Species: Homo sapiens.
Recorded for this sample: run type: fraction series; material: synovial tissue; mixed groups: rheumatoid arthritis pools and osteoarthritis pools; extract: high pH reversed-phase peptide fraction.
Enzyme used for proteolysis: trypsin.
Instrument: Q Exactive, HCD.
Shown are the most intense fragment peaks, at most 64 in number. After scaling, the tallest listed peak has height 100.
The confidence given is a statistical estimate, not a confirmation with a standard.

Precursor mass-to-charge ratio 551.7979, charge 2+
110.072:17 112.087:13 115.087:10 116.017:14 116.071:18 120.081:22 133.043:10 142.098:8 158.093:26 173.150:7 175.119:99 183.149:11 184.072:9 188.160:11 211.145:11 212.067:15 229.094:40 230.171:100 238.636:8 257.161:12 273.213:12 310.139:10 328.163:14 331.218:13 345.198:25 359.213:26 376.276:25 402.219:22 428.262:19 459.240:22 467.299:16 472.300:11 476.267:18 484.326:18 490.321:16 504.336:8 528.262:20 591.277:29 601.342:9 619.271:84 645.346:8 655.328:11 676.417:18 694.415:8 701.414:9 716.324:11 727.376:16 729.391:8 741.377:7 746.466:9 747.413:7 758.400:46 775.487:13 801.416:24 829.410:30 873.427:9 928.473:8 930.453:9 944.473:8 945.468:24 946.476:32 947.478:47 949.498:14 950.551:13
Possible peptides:
#1 (tmt)-DNC(cam)PLVR (prob. 99%)
Chemical formula: C43[13C]4H80N13[15N]O14S
Monoisotopic mass: 1101.5804 Da
Precursor mass error: +0.8 ppm
Intensity explained: 46%
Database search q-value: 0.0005
Organism: Homo sapiens
Precursor neutral mass: 1101.581 Da
Labelled peaks:
112.087	R-NH3 immonium
133.043	C(cam) immonium
158.093	y1-NH3
175.119	y1
230.171	tag ion
257.161	y2-NH3
345.198	b1
459.240	b2
467.299	y4-NH3
484.326	y4
591.277	a3
619.271	b3
716.324	b4
741.377	y6-NH3
758.400	y6
801.416	a5
829.410	b5
928.473	b6